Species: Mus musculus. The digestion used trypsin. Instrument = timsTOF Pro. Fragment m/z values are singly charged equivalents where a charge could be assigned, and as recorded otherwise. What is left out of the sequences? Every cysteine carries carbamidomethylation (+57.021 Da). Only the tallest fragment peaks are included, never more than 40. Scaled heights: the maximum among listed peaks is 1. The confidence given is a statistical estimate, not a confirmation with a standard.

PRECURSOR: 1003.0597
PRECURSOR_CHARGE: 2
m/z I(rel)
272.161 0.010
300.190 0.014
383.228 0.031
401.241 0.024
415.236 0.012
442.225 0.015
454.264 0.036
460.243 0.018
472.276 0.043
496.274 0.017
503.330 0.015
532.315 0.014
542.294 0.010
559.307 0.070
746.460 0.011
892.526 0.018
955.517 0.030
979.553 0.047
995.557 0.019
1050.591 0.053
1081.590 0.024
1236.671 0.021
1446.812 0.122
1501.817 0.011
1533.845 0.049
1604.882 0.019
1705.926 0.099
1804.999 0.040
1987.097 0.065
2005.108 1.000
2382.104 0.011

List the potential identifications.
1. SLVTASPLWASFLESLKR	99%

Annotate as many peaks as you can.
y4+: 503.330
y7+: 892.526
y8+: 979.553
y9+: 1050.591
y10+: 1236.671
y12+: 1446.812
y13+: 1533.845
y14+: 1604.882
y15+: 1705.926
y16+: 1804.999
b3+: 300.190
b4+: 401.241
b5+: 472.276
b6+: 559.307
b9+: 955.517
b4-H2O+: 383.228
b5-H2O+: 454.264
precursor+: 2005.108
int(VTA): 272.161

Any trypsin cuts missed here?
1, C-terminal to K17.

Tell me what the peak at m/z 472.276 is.
m/z: 472.276 | Ion: b5+ | Description: the first 5 residues (SLVTA), charge 1+

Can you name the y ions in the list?
y4, y7, y8, y9, y10, y12, y13, y14, y15 and y16.

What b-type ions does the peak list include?
b3, b4, b5, b6 and b9.